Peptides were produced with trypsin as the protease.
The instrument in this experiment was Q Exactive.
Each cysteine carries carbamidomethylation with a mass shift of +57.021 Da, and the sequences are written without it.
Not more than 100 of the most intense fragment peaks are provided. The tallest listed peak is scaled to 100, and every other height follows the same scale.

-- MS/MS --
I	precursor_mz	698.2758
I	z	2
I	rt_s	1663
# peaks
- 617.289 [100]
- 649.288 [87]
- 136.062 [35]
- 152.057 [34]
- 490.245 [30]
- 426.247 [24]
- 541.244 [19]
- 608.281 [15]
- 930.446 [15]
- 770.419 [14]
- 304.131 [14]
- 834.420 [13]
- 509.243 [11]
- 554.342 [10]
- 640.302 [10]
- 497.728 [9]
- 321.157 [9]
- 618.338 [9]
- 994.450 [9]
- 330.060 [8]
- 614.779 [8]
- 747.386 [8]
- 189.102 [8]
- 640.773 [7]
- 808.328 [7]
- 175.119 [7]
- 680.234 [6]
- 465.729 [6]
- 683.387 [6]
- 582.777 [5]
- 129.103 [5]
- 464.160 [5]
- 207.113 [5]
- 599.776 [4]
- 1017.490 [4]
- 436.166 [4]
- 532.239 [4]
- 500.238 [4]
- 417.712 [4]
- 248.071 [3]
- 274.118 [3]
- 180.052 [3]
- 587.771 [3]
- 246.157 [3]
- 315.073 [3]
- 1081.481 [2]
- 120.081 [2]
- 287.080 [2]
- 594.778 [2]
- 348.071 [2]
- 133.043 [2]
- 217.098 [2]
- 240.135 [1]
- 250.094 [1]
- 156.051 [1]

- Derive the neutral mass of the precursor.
  1394.537 Da, i.e. (m/z − 1.00728) × 2.

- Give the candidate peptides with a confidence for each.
  S[Phospho]FSCSEKPM[Oxidation]AR, probability 0.99

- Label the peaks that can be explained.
  - immonium F, 120.081
- immonium C(cam), 133.043
- y1, 175.119
- b2-H3PO4, 217.098
- y2, 246.157
- int SC, 248.071
- a2, 287.080
- b3-H3PO4, 304.131
- b2, 315.073
- y7++, 417.712
- y4-CH4SO, 426.247
- b4-H3PO4, 464.160
- y8-CH4SO++, 465.729
- y4, 490.245
- y8++, 497.728
- y9-CH4SO++, 509.243
- y9-H2O++, 532.239
- y9++, 541.244
- y5-CH4SO, 554.342
- y10-CH4SO++, 582.777
- y10++, 614.779
- y5, 618.338
- parent-H3PO4++, 649.288
- b6-H3PO4, 680.234
- y6-CH4SO, 683.387
- y6, 747.386
- y7-CH4SO, 770.419
- b7-H3PO4, 808.328
- y7, 834.420
- y8-CH4SO, 930.446
- y8, 994.450
- y9, 1081.481